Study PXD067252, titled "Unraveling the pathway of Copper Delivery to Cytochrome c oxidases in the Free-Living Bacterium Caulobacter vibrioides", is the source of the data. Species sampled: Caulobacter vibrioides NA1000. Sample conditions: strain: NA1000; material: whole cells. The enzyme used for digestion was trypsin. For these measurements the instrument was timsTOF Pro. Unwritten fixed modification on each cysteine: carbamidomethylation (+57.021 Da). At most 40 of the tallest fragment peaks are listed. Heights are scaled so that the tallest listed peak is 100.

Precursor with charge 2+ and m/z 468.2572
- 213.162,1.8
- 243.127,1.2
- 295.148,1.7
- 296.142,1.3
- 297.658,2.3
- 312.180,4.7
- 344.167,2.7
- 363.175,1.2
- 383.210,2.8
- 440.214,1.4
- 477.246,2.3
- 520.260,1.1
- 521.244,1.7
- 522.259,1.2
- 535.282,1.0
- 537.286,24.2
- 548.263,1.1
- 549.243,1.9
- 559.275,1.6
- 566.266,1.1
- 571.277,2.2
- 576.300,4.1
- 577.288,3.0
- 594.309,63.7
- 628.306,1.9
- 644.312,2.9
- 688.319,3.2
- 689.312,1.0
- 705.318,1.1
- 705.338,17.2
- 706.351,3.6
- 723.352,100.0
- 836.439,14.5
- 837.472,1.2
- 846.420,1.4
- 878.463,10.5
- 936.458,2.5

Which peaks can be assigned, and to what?
y2+ = 312.180; y3+ = 383.210; y5+ = 537.286; y6+ = 594.309; y6++ = 297.658; y7+ = 723.352; y8+ = 836.439; b2+ = 213.162; y2-NH3+ = 295.148; y5-NH3+ = 520.260; y6-NH3+ = 577.288; y7-H2O+ = 705.338; b6-H2O+ = 535.282; int PGAH = 363.175

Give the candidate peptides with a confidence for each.
VIEGPGAHR - 99%